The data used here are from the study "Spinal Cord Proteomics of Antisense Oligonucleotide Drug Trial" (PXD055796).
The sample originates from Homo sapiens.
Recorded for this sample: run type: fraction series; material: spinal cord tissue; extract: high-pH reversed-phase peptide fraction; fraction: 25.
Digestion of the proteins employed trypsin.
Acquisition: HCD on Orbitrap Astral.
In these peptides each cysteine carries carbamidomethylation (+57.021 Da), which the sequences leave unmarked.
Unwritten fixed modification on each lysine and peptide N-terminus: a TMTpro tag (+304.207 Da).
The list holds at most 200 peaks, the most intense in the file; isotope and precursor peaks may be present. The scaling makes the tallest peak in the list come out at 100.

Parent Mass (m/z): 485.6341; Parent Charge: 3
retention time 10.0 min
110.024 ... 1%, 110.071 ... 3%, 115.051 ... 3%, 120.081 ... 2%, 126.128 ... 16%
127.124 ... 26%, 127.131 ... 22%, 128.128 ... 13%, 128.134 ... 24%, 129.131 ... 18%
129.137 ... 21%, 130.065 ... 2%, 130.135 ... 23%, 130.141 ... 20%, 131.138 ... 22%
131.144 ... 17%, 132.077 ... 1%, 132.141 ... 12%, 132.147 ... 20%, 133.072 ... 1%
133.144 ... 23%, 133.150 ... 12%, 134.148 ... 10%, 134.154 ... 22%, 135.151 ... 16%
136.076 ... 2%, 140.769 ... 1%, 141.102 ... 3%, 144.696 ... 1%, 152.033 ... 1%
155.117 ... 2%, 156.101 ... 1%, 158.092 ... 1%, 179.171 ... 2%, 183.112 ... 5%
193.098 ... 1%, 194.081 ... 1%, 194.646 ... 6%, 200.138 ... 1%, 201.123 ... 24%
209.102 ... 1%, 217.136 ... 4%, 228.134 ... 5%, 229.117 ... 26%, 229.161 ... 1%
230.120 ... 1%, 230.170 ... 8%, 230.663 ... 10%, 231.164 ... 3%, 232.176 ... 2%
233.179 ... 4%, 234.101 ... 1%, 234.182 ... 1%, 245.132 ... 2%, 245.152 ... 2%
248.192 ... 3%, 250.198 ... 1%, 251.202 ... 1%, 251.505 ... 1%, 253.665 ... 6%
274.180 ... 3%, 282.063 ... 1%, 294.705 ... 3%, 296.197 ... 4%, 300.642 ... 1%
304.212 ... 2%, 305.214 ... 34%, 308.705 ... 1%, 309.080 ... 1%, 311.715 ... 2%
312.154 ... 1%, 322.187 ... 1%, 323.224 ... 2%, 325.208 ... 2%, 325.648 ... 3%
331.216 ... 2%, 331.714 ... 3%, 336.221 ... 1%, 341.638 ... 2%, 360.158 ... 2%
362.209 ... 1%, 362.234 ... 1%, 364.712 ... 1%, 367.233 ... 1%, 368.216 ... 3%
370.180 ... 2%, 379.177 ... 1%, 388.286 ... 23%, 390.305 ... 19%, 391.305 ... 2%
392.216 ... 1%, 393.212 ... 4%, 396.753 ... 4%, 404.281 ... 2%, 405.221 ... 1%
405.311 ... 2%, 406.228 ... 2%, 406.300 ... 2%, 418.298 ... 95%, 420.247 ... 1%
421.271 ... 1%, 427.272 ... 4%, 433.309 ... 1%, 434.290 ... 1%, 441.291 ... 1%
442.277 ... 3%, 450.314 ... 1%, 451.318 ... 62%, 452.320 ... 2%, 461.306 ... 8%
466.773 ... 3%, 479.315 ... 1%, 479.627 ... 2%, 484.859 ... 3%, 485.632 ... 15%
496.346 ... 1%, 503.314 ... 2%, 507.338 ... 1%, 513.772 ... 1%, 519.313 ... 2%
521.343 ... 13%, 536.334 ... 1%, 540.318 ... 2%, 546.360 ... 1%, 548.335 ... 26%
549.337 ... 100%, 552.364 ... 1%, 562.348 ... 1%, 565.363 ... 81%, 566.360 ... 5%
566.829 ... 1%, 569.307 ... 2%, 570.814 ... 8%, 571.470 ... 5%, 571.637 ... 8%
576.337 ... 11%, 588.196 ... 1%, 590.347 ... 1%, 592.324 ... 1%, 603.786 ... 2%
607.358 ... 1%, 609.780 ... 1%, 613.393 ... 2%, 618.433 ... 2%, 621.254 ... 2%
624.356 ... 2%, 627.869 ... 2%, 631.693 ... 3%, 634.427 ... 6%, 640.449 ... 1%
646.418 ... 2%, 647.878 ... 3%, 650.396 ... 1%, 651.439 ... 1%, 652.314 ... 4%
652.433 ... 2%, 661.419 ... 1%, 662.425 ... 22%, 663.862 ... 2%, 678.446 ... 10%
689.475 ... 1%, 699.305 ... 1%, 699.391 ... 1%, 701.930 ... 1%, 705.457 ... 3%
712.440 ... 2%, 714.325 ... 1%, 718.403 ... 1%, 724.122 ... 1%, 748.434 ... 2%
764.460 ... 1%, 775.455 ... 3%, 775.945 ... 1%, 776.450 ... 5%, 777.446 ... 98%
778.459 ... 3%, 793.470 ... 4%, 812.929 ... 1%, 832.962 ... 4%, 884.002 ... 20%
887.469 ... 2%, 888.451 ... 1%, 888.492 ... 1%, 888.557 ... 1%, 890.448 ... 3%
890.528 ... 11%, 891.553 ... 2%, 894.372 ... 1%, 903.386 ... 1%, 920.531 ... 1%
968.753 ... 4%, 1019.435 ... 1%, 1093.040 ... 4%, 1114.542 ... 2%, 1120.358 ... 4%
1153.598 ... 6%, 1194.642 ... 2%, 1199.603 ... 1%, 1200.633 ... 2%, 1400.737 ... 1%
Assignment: LMLDLNK - near certain
Chemical formula: C53[13C]14H117N11[15N]4O17S
Monoisotopic mass: 1453.8824 Da
Explained intensity: 73%
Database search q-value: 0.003
Protein match: Trifunctional enzyme subunit beta, mitochondrial (HADHB, P55084)
Residues: 182-188
Observed mass: 1453.880 Da
Stretches of unproven order: none
Explained peaks: 126.13 (reporter), 127.12 (reporter), 127.13 (reporter), 128.13 (reporter), 128.13 (reporter), 129.13 (reporter), 129.14 (reporter), 130.14 (reporter), 130.14 (reporter), 131.14 (reporter), 131.14 (reporter), 132.14 (reporter), 132.15 (reporter), 133.14 (reporter), 133.15 (reporter), 134.15 (reporter), 134.15 (reporter), 135.15 (reporter), 200.14 (internal LN-CO), 201.12 (internal LD-CO), 217.14 (internal ML-CO), 228.13 (internal LN), 229.12 (internal LD), 230.12 (internal LD M+1), 245.13 (internal ML), 305.21 (tag ion), 331.22 (y_3-NH3++), 360.16 (internal MLD), 390.31 (a_1), 391.31 (a_1 M+1), 418.30 (b_1), 433.31 (y_1-H2O), 434.29 (y_1-NH3), 451.32 (y_1), 452.32 (y_1 M+1), 479.63 (precursor-H2O+++), 485.63 (precursor+++), 521.34 (a_2), 548.34 (y_2-NH3), 549.34 (b_2), 565.36 (y_2), 634.43 (a_3), 661.42 (y_3-NH3), 662.43 (b_3), 678.45 (y_3), 775.46 (y_4-H2O), 776.45 (y_4-NH3), 777.45 (b_4), 793.47 (y_4), 888.56 (y_5-H2O), 890.53 (b_5)